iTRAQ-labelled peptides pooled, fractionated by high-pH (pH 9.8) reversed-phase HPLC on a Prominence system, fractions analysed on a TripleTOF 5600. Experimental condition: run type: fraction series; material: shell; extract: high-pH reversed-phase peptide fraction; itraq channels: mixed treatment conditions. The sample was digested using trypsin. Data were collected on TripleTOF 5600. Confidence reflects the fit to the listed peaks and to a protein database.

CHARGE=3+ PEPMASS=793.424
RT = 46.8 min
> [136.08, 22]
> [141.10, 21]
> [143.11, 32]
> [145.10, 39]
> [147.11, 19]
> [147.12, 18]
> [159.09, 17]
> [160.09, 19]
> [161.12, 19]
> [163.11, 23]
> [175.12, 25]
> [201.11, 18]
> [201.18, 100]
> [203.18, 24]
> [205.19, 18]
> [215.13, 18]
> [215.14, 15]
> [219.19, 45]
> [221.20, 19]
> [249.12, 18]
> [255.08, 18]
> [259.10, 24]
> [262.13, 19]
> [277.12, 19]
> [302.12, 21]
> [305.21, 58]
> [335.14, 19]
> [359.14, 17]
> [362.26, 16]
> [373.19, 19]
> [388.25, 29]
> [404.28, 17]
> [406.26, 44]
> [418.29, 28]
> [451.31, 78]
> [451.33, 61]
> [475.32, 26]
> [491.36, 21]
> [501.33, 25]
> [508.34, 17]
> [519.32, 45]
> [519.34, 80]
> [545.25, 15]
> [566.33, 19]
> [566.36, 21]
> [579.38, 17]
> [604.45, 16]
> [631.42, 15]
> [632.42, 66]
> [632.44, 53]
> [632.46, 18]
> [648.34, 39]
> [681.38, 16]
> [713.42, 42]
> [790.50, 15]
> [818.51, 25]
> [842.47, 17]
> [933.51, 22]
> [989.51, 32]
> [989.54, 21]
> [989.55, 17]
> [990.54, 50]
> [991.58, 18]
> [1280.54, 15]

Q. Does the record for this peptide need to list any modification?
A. Yes, it carries an iTRAQ 8-plex tag on the N-terminus, oxidation on M8 and an iTRAQ 8-plex tag on K15.

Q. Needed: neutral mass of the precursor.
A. Subtract 1.00728 from the m/z and multiply the result by 3: 2377.250 Da.

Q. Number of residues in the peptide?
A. Length: 15 residues.

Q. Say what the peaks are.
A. 451.31 [y1 +K(itraq8)], 713.42 [y3 +FD], 842.47 [y4 +E], 989.54 [y5 +F], 406.26 [b1 +(itraq8)-T], 519.34 [b2 +I], 632.44 [b3 +I], 818.51 [b4 +W], 989.55 [b6 +NG], 501.33 [b2-H2O], 302.12 [int(GPM(ox))], 159.09 [Imm-W], 305.21 [cleaved tag]

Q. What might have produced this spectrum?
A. (itraq8)-TIIWNGPM(ox)GVFEFDK(itraq8)
Certainty: almost certain
Other possibilities: none

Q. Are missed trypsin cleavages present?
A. None.

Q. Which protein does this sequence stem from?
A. Phosphoglycerate kinase (Ahy_B08g090730, A0A444Y0K3), residues 399 to 413 (other genes whose proteins hold it: 1).

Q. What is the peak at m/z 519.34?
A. Identity of m/z 519.34: b2 - the first 2 residues (TI), charge 1+.

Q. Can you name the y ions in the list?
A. y1, y3, y4 and y5.